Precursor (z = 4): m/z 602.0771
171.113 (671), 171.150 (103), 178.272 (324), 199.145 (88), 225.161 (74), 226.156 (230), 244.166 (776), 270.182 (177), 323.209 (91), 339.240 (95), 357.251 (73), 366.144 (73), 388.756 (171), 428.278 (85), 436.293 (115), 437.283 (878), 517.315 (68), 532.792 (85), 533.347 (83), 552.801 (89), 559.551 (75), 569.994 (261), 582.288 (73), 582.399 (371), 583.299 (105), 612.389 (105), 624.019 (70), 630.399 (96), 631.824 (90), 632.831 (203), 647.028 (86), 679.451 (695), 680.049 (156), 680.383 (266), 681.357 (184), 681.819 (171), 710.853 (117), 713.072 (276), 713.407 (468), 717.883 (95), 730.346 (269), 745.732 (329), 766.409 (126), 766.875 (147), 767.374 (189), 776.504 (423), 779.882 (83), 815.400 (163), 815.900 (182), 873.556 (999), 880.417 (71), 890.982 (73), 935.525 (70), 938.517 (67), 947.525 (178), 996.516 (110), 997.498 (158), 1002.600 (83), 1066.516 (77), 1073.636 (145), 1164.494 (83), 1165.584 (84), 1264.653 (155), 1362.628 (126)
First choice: AVVVS[Phospho]PKEENKAAEPPPPKIPK
Probability correct: 99%
PTMs: phosphorylation on S5
Elemental formula: C106H178N27O34P
Precursor error: +1.1 ppm
Explained intensity: 63%
Bond coverage: 11 of 21
Measured neutral mass: 2404.279 Da
Stretches of unproven order: A1-V2, V4-S5, P6-A12, P18-K19, P21-K22
Fragment matches:
171.113	b2
171.150	int(VV-CO)
199.145	int(VV)
226.156	y2-H2O
244.166	y2
270.182	b3
323.209	int(PPK)
339.240	y3-H2O
357.251	y3
366.144	int(VVS[Phospho])
388.756	y7 2+
436.293	int(PPKI)
437.283	y8 2+
517.315	int(PPPPK)
533.347	int(PPPKI)
559.551	y20 4+
582.399	y5
624.019	y17 3+
630.399	int(PPPPKI)
679.451	y6
717.883	b14-H3PO4 2+
745.732	y20 3+
766.409	b15-H3PO4 2+
766.875	b14 2+
767.374	b14 2+ isotope
776.504	y7
815.400	b15 2+
815.900	b15 2+ isotope
873.556	y8
935.525	y17 2+
1002.600	y9
1073.636	y10

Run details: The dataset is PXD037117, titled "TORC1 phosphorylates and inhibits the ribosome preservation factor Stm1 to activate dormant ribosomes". Organisms in this study: Saccharomyces cerevisiae and Homo sapiens. Sample conditions: extract: phosphopeptides (Fe(III)-IMAC enrichment). The instrument was Orbitrap Fusion Lumos.